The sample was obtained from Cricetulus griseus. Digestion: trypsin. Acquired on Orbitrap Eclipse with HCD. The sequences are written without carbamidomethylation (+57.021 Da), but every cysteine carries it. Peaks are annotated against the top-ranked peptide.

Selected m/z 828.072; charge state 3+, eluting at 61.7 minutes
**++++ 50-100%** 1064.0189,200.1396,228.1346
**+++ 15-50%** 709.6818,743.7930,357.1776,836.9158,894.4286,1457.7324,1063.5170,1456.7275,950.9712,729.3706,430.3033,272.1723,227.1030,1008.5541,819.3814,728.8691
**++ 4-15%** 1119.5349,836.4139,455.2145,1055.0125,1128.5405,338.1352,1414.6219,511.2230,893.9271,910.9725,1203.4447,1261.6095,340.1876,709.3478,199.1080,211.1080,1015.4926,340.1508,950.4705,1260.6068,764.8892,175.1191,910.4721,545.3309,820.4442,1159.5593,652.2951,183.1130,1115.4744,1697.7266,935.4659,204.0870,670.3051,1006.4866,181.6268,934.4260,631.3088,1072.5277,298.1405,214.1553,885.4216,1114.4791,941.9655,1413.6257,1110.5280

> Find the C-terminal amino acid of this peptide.
Lysine [K].

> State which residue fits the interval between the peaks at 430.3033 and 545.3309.
The residue mass of asparagine (N) with deamidation is 115.0269, which matches the gap of 115.0276.

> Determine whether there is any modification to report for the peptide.
Yes, the peptide bears deamidation on N20.

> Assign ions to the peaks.
430.30 y_4 | 545.33 y_5 | 820.44 y_8 | 935.47 y_9 | 1072.53 y_10 | 1159.56 y_11 | 1260.61 y_12 | 1456.73 y_14 | 728.87 y_14^2 | 836.41 y_17^2 | 893.93 y_18^2 | 950.47 y_19^2 | 1063.52 y_21^2 | 709.35 y_21^3 | 228.13 b_2 | 357.18 b_3 | 885.42 y_18-NH3^2 | 1006.49 y_20-NH3^2 | 1055.01 y_21-NH3^2 | 1119.53 y_22-NH3^2 | 211.11 b_2-NH3 | 340.15 b_3-NH3 | 200.14 a_2 | 340.19 int. IEP | 455.21 int. PELD | 729.37 y_14^2+i | 1261.61 y_12+i | 1457.73 y_14+i

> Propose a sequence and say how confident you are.
NIEPELDGSAPVTSHDSSTN(+0.98)GLIK [99%]